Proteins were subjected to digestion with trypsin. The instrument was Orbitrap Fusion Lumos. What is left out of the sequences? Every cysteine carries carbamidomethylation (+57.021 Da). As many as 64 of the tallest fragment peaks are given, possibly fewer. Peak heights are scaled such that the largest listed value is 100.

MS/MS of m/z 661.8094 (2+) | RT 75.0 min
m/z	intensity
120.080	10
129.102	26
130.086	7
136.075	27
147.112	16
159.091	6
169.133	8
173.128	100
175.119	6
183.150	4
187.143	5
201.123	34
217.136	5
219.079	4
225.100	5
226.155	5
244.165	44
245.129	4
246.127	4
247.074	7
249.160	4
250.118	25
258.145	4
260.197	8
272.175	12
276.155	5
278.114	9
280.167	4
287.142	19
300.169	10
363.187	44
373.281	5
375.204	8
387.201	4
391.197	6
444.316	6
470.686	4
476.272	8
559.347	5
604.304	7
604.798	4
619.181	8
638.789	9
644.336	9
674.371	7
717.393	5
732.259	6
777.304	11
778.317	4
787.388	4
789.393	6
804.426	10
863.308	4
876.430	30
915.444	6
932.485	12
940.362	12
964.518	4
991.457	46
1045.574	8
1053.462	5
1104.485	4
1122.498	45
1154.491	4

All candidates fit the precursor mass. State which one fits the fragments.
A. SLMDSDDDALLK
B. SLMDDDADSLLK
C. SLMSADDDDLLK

Candidate A, SLMDSDDDALLK. Matched b and y ion counts: 11 for A, 8 for B and 6 for C.

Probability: 99%
Marked peaks: 129.102 y1-18, 130.086 y1-17, 147.112 y1, 173.128 a2, 201.123 b2, 219.079 int MD-28, 247.074 int MD, 260.197 y2, 373.281 y3, 444.316 y4, 559.347 y5, 674.371 y6, 789.393 y7, 876.430 y8, 991.457 y9, 1104.485 y10-18, 1122.498 y10